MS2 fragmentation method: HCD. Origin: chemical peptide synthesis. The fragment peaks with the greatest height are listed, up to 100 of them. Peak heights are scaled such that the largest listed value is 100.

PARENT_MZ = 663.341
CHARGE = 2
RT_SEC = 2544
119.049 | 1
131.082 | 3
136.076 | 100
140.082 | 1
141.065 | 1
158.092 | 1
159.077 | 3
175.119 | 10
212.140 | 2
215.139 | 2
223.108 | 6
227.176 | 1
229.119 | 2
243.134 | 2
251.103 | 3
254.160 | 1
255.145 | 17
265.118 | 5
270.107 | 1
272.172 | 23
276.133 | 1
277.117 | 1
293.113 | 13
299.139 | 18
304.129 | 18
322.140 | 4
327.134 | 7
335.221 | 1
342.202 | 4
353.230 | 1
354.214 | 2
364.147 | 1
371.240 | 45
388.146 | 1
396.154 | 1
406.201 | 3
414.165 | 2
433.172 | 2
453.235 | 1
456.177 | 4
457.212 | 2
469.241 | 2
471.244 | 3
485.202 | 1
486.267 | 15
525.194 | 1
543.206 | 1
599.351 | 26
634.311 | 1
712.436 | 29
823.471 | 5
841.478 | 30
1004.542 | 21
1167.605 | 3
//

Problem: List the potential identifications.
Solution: ASYYEILDVPR 99%

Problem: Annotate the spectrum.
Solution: a2 131.082 | Y immonium 136.076 | b2-H2O 141.065 | y1-NH3 158.092 | b2 159.077 | y1 175.119 | int EI-CO 215.139 | int SY-CO 223.108 | int IL 227.176 | int LD 229.119 | int EI 243.134 | int SY 251.103 | y2-H2O 254.160 | y2-NH3 255.145 | int YE-CO 265.118 | y2 272.172 | int YE 293.113 | int YY-CO 299.139 | b3-H2O 304.129 | b3 322.140 | int YY 327.134 | int ILD 342.202 | y3-H2O 353.230 | y3-NH3 354.214 | y3 371.240 | int SYY-H2O 396.154 | int SYY 414.165 | int YYE 456.177 | y4-NH3 469.241 | int EILD 471.244 | b4 485.202 | y4 486.267 | int SYYE 543.206 | y5 599.351 | y6 712.436 | y7-H2O 823.471 | y7 841.478 | y8 1004.542 | y9 1167.605